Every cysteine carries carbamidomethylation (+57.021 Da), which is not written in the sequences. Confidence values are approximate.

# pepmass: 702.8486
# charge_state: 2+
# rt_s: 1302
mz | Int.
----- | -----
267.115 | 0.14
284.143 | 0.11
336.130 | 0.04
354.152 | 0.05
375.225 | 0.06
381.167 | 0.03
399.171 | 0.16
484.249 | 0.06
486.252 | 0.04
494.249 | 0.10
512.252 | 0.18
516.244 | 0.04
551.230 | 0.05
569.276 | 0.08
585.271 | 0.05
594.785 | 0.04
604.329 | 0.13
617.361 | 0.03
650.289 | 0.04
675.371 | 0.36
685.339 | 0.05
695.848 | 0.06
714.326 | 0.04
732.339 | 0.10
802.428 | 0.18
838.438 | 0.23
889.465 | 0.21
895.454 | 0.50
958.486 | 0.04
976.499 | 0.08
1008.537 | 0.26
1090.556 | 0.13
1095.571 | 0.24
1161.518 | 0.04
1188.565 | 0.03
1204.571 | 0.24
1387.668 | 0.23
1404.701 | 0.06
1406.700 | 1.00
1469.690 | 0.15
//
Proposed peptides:
* SLNNSSGQDEIIK, very high, 99%
PTMs: none; Precursor error: -4.7 ppm; Bonds covered: 6 of 12; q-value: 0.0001; Precursor neutral mass: 1403.683 Da
Peak assignments: 516.244 -> b(5) | 585.271 -> b(6)-H2O | 617.361 -> y(5) | 802.428 -> y(7) | 889.465 -> y(8) | 958.486 -> y(9)-H2O | 976.499 -> y(9) | 1090.556 -> y(10) | 1204.571 -> y(11) | 1404.701 -> precursor

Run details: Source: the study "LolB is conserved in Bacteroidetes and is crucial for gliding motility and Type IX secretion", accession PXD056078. The biological source of the sample is Flavobacterium johnsoniae. Outer membrane fractions of Flavobacterium johnsoniae wild type and lolA1 or lolB1 deletion strains grown in rich CYE medium were compared by label-free proteomics. The aim was to see which outer membrane proteins and lipoproteins, especially gliding and Type IX secretion components, depend on LolA1 and LolB1. For digestion, trypsin was used. Instrument: timsTOF Pro.